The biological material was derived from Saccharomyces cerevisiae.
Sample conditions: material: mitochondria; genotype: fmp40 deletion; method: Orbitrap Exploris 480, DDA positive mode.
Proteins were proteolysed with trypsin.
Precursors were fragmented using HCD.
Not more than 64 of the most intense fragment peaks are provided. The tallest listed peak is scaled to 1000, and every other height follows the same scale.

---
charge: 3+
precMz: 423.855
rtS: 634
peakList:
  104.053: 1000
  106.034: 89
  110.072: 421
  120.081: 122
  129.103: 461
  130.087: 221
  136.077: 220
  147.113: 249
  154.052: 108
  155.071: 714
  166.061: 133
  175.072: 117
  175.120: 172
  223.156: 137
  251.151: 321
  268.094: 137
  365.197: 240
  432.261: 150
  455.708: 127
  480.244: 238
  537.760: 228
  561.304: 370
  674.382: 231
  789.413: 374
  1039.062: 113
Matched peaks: M immonium (104.053); y1-H2O (129.103); y1-NH3 (130.087); y1 (147.113); y3 (432.261); y4 (561.304); y5 (674.382); y6 (789.413)
Proposed sequence: M[Oxidation]DSMDLEREK
ID confidence: 60%
Next best: MDSM[Oxidation]DLEREK (confidence 40%)
Positional isomers that this scan does not fully resolve.
Precursor neutral mass: 1268.543 Da